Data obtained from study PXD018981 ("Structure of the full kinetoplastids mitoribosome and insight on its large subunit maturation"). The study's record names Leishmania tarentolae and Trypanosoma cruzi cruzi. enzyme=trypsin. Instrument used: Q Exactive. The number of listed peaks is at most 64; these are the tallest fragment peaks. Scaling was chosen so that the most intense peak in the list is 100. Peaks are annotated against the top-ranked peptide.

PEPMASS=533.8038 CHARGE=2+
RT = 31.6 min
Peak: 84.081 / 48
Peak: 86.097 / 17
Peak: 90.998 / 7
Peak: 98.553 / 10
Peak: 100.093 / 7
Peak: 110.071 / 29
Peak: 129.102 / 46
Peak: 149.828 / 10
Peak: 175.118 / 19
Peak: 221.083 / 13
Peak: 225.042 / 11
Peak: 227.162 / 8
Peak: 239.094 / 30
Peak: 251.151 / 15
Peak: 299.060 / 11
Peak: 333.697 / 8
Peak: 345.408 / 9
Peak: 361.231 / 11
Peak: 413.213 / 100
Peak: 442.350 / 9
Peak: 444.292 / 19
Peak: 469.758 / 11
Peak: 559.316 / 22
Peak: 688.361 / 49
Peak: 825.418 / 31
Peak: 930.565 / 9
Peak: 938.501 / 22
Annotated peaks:
175.118 y1
444.292 y4
559.316 y5
688.361 y6
825.418 y7
413.213 y7²⁺
938.501 y8
469.758 y8²⁺
361.231 b3-H2O
251.151 int LH
84.081 imm. K-NH3
86.097 imm. L/I
110.071 imm. H
Proposed peptides:
  KLHEN(+0.98)GVLR (0.99)
Mass error: -0.0 ppm; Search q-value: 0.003; Residues the ladder does not order: G6-L8